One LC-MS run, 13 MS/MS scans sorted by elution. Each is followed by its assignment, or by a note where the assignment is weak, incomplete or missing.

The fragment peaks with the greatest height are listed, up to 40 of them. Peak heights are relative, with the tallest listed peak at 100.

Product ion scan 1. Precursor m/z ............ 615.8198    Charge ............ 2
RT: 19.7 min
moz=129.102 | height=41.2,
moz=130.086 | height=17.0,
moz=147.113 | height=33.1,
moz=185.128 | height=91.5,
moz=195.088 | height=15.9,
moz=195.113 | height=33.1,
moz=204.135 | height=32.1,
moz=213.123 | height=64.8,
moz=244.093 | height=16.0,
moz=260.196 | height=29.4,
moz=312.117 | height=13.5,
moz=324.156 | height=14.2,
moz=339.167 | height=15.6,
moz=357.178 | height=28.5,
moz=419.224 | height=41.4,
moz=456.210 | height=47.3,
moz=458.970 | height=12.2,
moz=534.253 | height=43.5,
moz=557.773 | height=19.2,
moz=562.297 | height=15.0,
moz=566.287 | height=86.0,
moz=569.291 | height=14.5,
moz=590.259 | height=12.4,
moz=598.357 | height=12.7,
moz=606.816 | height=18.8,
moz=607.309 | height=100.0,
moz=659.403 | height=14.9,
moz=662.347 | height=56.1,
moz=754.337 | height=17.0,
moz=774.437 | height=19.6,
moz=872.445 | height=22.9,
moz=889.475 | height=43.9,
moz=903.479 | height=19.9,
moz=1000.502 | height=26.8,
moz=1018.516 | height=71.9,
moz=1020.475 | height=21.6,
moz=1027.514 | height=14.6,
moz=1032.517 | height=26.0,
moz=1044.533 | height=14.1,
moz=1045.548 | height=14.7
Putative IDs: {"(+26)-VSENLKDNTGK": 0.50}
Annotated peaks: y1-H2O 129.102, y1-NH3 130.086, y1 147.113, a2 185.128, b2-H2O 195.113, y2 204.135, b2 213.123, internal EN 244.093, b3-H2O 324.156, internal ENL-H2O 339.167, internal ENL 357.178, y4 419.224, b4 456.210, y5 534.253, b5 569.291, precursor-H2O++ 606.816, precursor-NH3++ 607.309, y6 662.347, y8-NH3 872.445, y8 889.475, y9-H2O 1000.502, y9 1018.516, b9 1027.514

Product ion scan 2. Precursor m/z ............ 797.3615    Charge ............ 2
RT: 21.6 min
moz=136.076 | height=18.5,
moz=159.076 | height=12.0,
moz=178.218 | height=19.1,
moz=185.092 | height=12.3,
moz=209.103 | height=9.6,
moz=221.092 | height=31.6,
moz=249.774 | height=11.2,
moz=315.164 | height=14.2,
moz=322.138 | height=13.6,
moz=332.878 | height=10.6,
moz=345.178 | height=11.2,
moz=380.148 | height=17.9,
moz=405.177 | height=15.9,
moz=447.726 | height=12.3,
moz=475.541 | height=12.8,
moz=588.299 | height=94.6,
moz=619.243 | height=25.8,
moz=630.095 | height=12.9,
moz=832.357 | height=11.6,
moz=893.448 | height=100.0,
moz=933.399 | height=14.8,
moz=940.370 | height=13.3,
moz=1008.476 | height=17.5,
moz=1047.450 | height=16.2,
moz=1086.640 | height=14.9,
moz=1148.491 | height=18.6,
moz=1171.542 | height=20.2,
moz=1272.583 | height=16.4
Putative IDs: {"YGTTYDPAHPENTK": 0.90}
From protein: Chitinase ChiA (chiA, A5FB63)
Location: 59-72
Residues the ladder does not order: Y1-G2, P7-H9, P10-K14
Annotated peaks: imm. Y 136.076, internal GT 159.076, internal AH 209.103, b2 221.092, b3 322.138, y3-NH3 345.178, internal TYD 380.148, b4-H2O 405.177, y5 588.299, y8 893.448, y9 1008.476, y10 1171.542, y11 1272.583

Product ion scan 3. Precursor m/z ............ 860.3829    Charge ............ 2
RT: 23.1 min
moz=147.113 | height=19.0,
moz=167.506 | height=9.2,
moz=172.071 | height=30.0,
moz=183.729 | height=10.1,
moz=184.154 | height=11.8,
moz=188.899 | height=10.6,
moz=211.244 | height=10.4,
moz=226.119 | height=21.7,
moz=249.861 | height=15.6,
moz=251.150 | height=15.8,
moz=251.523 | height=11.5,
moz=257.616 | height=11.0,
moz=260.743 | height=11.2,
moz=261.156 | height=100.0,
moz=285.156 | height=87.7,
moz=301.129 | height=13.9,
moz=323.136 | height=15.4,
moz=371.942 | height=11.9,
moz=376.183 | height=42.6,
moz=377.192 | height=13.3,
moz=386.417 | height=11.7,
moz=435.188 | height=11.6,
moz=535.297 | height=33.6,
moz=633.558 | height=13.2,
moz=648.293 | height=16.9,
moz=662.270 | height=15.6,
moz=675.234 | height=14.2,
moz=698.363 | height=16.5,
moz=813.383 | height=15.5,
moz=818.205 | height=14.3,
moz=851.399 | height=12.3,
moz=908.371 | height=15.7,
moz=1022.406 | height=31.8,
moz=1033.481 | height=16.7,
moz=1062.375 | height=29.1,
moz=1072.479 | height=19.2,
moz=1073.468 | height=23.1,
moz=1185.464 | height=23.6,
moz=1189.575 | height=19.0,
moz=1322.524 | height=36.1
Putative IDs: {"NGLIHYDSGDNSAN(deam)NK": 0.90, "NGLIHYDSGDNSANN(deam)K": 0.05}
From protein: Uncharacterized protein (Fjoh_0601, A5FMD1)
Location: 594-609
Residues the ladder does not order: N1-G2, S8-D10, N11-A13
Annotated peaks (top candidate): y1 147.113, b2 172.071, internal IH 251.150, y2 261.156, b3 285.156, internal HY 301.129, y3 376.183, b5 535.297, y6 648.293, b6 698.363, b7 813.383, y10 1022.406, b10 1072.479, y11 1185.464, y12 1322.524

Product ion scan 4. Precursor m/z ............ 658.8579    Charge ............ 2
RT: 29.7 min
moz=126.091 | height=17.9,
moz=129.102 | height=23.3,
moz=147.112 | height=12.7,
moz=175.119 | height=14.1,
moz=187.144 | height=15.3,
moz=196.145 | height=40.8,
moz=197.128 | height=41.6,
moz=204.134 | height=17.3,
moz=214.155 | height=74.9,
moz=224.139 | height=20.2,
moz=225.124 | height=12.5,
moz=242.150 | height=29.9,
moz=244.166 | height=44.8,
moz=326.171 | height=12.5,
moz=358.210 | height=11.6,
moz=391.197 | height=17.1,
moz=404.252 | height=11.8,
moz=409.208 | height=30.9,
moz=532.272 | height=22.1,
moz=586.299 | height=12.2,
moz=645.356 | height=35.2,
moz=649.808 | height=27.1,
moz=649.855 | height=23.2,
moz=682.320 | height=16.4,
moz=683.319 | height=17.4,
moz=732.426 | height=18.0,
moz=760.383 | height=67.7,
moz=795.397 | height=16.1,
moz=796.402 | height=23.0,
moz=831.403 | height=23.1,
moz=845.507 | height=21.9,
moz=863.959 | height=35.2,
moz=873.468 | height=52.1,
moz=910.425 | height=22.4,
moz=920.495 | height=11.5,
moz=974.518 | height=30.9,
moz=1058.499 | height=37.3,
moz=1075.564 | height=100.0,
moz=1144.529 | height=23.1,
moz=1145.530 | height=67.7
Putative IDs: {"QITTLDLSSNPK": 0.99}
From protein: Secretion system C-terminal sorting domain-containing protein (Fjoh_1188, A5FKP5)
Location: 818-829
Residues the ladder does not order: Q1-I2
Annotated peaks: y1-H2O 129.102, y1 147.112, a2 214.155, b2-H2O 224.139, b2-NH3 225.124, b2 242.150, y2 244.166, b3-NH3 326.171, y3 358.210, y5 532.272, y6 645.356, precursor-H2O++ 649.855, y7 760.383, y8 873.468, y9 974.518, y10 1075.564

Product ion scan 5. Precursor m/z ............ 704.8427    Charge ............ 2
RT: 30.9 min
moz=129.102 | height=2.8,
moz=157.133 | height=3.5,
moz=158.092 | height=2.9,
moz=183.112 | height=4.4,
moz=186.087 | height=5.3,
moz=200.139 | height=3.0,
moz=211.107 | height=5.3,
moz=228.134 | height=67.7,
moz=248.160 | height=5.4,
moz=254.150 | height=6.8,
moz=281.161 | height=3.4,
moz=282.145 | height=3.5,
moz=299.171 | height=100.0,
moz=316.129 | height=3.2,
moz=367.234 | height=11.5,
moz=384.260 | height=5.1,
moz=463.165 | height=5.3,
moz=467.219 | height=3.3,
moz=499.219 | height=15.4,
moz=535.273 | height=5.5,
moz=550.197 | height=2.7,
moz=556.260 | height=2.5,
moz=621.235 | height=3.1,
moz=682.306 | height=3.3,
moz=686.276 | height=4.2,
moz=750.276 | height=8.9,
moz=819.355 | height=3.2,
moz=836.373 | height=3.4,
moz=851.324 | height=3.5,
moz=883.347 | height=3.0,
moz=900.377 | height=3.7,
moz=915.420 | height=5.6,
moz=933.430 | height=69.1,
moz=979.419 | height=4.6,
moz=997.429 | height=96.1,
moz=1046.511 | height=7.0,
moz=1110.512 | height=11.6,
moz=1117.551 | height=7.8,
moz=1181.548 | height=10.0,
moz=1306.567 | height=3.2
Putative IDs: {"INALPW(diox)M(ox)SAETK": 0.90}
From protein: PgPepO oligopeptidase peptidase family M13 (Fjoh_0959, A5FLC8)
Location: 409-420
Residues the ladder does not order: I1-N2, S8-E10, T11-K12
Annotated peaks: y1-H2O 129.102, internal NA-CO 158.092, internal NA 186.087, a2 200.139, b2-NH3 211.107, b2 228.134, y2 248.160, b3-H2O 281.161, b3-NH3 282.145, b3 299.171, internal PW(diox) 316.129, internal PW(diox)M(ox) 463.165, y8-CH4SO++ 467.219, y8++ 499.219, y5 535.273, internal PW(diox)M(ox)S 550.197, internal PW(diox)M(ox)SA 621.235, y6 682.306, internal PW(diox)M(ox)SAE 750.276, y7-CH4SO 836.373, y7-NH3 883.347, y7 900.377, y8-CH4SO 933.430, y8-H2O 979.419, y8 997.429, y9-CH4SO 1046.511, y9 1110.512, y10-CH4SO 1117.551, y10 1181.548

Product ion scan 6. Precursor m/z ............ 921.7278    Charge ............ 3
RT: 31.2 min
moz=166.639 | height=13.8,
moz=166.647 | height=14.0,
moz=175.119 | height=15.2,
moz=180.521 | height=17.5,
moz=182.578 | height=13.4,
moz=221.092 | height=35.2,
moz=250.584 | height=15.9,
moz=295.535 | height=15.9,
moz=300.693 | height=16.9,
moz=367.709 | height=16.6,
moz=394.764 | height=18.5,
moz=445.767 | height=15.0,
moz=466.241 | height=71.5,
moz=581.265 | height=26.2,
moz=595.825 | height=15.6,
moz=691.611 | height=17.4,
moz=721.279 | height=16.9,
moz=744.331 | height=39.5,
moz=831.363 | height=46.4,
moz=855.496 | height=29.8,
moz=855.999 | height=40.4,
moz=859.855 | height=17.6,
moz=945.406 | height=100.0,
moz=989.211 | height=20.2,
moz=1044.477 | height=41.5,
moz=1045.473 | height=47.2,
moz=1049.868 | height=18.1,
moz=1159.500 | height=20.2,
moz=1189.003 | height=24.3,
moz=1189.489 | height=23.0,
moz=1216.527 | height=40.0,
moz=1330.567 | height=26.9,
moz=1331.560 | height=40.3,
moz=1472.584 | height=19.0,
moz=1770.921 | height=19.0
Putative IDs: {"YGFN(deam)GKEKDDEFNGDVNSYDYGAR at M+2": 0.60, "YGFNGKEKDDEFN(deam)GDVNSYDYGAR at M+2": 0.25}
From protein: YD repeat protein (Fjoh_0606, A5FMC0)
Location: 3336-3359
Annotated peaks (top candidate): y1 175.119, b2 221.092, y4 466.241, y5 581.265, y6 744.331, y7 831.363, y8 945.406, y9 1044.477, y9 13C 1045.473, y10 1159.500, y21-NH3++ 1189.003, y11 1216.527, y12 1330.567, y12 13C 1331.560

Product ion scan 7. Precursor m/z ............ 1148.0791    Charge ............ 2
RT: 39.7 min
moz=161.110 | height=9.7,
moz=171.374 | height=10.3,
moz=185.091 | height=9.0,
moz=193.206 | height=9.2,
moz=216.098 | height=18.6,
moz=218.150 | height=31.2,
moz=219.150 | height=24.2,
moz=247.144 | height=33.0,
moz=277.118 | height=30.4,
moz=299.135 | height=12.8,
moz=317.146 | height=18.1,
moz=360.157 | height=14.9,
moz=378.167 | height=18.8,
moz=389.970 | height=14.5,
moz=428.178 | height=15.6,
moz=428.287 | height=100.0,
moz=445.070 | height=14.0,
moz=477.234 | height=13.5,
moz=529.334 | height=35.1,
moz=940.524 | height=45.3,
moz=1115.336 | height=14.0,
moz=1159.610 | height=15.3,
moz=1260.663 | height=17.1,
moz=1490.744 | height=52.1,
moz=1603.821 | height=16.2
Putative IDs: {"VFETSQITETSNW(ox)NLTPIAK": 0.35}
Annotated peaks: internal SQ 216.098, y2 218.150, a2 219.150, b2 247.144, internal FE 277.118, internal TSQ-H2O 299.135, internal TSQ 317.146, internal FET-H2O 360.157, internal FET 378.167, y4 428.287, b4 477.234, y5 529.334, y8-H2O 940.524, y10 1159.610, y11 1260.663, y13 1490.744, y14 1603.821

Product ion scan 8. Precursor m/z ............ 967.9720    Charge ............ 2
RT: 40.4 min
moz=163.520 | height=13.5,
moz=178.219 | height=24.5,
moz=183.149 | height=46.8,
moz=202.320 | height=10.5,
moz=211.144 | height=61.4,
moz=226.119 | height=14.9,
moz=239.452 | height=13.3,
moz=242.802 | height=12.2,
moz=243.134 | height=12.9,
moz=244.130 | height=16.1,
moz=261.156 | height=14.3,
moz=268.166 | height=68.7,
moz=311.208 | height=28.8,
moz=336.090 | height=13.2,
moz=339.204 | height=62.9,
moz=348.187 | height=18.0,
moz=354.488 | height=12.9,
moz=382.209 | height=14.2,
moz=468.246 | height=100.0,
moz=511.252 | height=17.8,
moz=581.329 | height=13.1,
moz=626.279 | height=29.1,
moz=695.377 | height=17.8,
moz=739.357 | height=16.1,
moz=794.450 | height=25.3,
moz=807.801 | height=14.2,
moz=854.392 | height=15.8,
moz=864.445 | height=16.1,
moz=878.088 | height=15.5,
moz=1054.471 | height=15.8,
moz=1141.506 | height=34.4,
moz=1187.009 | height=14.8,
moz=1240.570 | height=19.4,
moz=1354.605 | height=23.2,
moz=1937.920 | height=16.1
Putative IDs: {"(+26)-IAGAELNVSAEDIDYSNK": 0.90}
From protein: Beta sliding clamp (Fjoh_2720, A5FGC6)
Location: 284-301
Residues the ladder does not order: I1-A2, A10-E11, N17-K18
Annotated peaks: a2 183.149, b2 211.144, internal EL 243.134, y2-NH3 244.130, y2 261.156, b3 268.166, a4 311.208, b4 339.204, y3 348.187, b5 468.246, y4 511.252, b6 581.329, y5 626.279, b7 695.377, y6 739.357, b8 794.450, y7 854.392, b9-NH3 864.445, y9 1054.471, y10 1141.506, y11 1240.570, y12 1354.605

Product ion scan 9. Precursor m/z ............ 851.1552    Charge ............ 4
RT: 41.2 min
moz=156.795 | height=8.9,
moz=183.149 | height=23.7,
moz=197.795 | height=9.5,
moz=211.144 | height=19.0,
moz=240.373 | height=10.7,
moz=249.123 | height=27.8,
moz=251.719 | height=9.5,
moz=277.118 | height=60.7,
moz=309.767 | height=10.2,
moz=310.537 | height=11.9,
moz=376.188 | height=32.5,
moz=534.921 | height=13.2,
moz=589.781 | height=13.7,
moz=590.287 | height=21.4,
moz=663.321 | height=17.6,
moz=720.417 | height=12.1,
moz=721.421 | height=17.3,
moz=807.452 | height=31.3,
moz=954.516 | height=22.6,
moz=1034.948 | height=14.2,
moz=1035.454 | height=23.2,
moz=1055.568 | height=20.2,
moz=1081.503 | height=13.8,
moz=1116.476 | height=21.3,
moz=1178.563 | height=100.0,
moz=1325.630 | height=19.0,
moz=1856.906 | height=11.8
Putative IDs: {"KDNSFEM(ox)TFATLEGHTDAGYITFSGVFNKR at M+2": 0.55}
Annotated peaks: y6 720.417, y6 13C 721.421, y7 807.452, y8 954.516, b19++ 1034.948, b19++ 13C 1035.454, y9 1055.568, b9 1116.476

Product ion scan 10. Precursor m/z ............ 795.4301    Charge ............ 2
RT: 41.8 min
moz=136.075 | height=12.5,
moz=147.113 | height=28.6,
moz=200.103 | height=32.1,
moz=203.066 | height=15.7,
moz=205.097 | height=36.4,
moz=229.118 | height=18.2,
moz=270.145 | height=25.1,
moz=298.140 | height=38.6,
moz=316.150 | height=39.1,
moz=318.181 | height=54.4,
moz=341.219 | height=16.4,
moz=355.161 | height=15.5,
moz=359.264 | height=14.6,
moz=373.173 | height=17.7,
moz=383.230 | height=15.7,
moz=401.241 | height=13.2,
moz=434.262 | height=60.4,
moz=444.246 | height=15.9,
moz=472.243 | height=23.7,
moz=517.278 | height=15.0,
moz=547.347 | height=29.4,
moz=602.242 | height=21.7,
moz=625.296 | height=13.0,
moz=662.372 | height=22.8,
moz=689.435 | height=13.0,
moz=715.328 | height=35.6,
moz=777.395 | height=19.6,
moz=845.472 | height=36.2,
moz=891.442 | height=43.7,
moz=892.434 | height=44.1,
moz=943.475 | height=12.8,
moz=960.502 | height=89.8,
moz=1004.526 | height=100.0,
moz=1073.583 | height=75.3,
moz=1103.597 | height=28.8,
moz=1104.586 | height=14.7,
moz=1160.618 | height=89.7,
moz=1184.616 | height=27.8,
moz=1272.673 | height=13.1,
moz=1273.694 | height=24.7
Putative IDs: {"FGLAQIN(deam)GNSLDIVK": 0.98}
From protein: Uncharacterized protein (Fjoh_2059, A5FI83)
Location: 1803-1817
Residues the ladder does not order: F1-G2, A4-Q5, G8-D12, I13-V14
Annotated peaks: y1 147.113, b2 205.097, internal SLD-H2O 298.140, internal SLD 316.150, b3 318.181, y3 359.264, y9-NH3++ 472.243, b5 517.278, y8 845.472, y9-NH3 943.475, y9 960.502, y10 1073.583, y11-NH3 1184.616, y12 1272.673

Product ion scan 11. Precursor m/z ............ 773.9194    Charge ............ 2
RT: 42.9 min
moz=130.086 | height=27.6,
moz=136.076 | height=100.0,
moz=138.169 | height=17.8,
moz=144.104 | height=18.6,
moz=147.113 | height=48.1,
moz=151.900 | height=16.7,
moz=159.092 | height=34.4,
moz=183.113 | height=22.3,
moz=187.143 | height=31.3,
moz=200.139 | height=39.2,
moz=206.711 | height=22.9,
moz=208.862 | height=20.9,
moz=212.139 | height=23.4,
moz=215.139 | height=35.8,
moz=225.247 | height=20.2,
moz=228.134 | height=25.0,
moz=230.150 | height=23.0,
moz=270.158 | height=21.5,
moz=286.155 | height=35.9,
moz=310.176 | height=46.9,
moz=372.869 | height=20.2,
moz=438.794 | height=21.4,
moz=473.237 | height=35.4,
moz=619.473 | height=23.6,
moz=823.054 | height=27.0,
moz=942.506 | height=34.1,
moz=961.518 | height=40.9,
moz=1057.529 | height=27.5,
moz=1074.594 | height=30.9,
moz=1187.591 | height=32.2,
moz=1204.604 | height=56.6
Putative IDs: {"KTLFDGLWLYYK": 0.99}
From protein: cellulase (Fjoh_1022, A5FL64)
Location: 91-102
Residues the ladder does not order: K1-T2, G6-W8
Annotated peaks: y1-NH3 130.086, imm. Y 136.076, y1 147.113, imm. W 159.092, internal TL-CO 187.143, b2-H2O 212.139, internal TL 215.139, b2 230.150, y2 310.176, y3 473.237, y7 942.506, b8 961.518, y8 1057.529, b9 1074.594, y9 1204.604

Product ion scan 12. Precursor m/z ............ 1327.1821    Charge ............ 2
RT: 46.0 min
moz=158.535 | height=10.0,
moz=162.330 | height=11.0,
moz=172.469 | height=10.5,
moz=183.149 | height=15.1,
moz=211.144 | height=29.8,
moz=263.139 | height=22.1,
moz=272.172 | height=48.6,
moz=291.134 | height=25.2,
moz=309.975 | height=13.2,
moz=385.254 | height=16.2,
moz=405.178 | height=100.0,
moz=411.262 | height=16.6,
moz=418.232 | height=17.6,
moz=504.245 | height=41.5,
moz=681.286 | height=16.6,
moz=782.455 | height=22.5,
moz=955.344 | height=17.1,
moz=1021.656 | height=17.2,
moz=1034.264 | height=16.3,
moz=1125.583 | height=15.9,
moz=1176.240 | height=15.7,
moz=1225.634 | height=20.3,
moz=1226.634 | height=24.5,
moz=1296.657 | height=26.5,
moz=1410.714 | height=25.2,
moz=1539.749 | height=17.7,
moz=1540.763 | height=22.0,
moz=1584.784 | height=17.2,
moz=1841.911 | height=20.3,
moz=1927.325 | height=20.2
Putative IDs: {"(+26)-TYGGVPIVTTVENATNNNPATQLPR": 0.40}
Annotated peaks: internal PI-CO 183.149, internal PI 211.144, a2 263.139, y2 272.172, b2 291.134, y3 385.254, b4 405.178, internal PIVT 411.262, b5 504.245, y7 782.455, y11 1225.634, y11 13C 1226.634, y12 1296.657, y13 1410.714, y14 1539.749, y14 13C 1540.763

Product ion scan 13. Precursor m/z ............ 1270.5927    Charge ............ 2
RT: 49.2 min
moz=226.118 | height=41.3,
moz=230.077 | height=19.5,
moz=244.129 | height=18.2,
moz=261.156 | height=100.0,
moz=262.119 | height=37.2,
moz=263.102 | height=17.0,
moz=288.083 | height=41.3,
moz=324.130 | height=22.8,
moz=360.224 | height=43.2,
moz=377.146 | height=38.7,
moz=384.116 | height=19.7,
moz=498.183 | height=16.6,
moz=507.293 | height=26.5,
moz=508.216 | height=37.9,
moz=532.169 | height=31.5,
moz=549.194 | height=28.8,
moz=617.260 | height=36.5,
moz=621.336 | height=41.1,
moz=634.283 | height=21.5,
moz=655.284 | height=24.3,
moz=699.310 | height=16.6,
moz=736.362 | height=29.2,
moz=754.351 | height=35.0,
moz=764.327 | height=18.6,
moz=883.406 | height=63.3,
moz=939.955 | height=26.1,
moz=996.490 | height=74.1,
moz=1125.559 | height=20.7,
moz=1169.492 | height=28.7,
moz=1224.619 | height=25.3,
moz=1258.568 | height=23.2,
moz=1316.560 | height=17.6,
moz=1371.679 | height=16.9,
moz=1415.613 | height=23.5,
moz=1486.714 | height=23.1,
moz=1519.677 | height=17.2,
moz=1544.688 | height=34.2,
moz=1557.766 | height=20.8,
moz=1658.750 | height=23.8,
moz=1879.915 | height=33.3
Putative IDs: {"FNN(deam)GDIPSHADFVEIFDNFVNK": 0.95, "FN(deam)NGDIPSHADFVEIFDNFVNK": 0.05}
From protein: Putative tail fiber protein gp53-like C-terminal domain-containing protein (Fjoh_2057, A5FI81)
Location: 12-33
Residues the ladder does not order: F1-N2, G4-D5, P7-H9, E14-F16, N21-K22
Annotated peaks (top candidate): internal NN(deam) 230.077, y2-NH3 244.129, y2 261.156, b2 262.119, internal DF 263.102, internal N(deam)GD 288.083, internal HAD 324.130, y3 360.224, b3 377.146, y4 507.293, internal PSHAD 508.216, b5-NH3 532.169, b5 549.194, y5 621.336, internal PSHADF 655.284, b13-H2O++ 699.310, y6 736.362, b14-NH3++ 764.327, y16++ 939.955, y17++ 996.490, y9 1125.559, b11 1169.492, y10 1224.619, b12 1316.560, b13 1415.613, y12 1486.714, y13 1557.766

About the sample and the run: The sample was prepared from Flavobacterium johnsoniae UW101. Recorded for this sample: strain: UW101; extract: SDS-PAGE gel bands, trypsin digest. Enzyme: trypsin. The spectra were recorded on Orbitrap Fusion Lumos.